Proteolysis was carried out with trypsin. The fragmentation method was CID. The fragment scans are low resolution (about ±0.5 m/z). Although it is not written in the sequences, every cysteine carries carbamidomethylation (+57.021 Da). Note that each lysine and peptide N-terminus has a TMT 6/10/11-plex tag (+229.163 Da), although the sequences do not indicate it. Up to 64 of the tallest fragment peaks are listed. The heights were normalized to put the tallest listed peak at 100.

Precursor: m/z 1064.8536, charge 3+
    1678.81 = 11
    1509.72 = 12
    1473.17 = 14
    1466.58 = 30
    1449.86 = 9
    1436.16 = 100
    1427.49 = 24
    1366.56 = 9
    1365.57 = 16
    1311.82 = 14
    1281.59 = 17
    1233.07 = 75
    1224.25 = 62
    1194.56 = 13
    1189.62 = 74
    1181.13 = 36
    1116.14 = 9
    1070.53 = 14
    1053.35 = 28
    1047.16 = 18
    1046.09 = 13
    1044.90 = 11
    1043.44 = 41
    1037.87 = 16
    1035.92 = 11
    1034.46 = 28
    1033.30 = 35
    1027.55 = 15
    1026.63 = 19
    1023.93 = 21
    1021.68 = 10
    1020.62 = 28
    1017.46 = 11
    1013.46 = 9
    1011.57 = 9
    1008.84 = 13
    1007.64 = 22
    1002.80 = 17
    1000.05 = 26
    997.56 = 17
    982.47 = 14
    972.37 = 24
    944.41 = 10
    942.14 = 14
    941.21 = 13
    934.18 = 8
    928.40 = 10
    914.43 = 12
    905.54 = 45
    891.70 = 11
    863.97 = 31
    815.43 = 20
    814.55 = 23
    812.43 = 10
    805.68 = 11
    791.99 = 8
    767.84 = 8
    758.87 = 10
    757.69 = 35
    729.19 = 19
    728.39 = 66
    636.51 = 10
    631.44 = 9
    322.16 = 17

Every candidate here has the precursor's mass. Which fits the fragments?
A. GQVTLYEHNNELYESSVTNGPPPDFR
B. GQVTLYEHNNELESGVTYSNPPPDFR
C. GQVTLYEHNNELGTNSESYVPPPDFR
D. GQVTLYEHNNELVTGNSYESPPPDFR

Answer: D
Matched b and y fragment ions: 15 for A, 14 for B, 13 for C and 23 for D.

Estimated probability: 0.99
Fragment annotation:
m/z 322.16: y2
m/z 631.44: y5
m/z 636.51: b9^2+
m/z 728.39: y6
m/z 729.19: y6 iso1
m/z 757.69: b11^2+
m/z 814.55: b12^2+
m/z 863.97: b13^2+
m/z 891.70: b6
m/z 905.54: b14-H2O^2+
m/z 914.43: b14^2+
m/z 934.18: b15-H2O^2+
m/z 944.41: y8
m/z 1000.05: b16^2+
m/z 1020.62: b7
m/z 1021.68: b7 iso1
m/z 1043.44: b17^2+
m/z 1116.14: b18-H2O^2+
m/z 1189.62: b19^2+
m/z 1194.56: y10
m/z 1224.25: b20-H2O^2+ or y21-H2O^2+
m/z 1233.07: y21^2+ or b20^2+
m/z 1281.59: b21^2+
m/z 1365.57: y12
m/z 1366.56: y12 iso1
m/z 1436.16: b24^2+
m/z 1466.58: y13
m/z 1509.72: b25^2+
m/z 1678.81: y15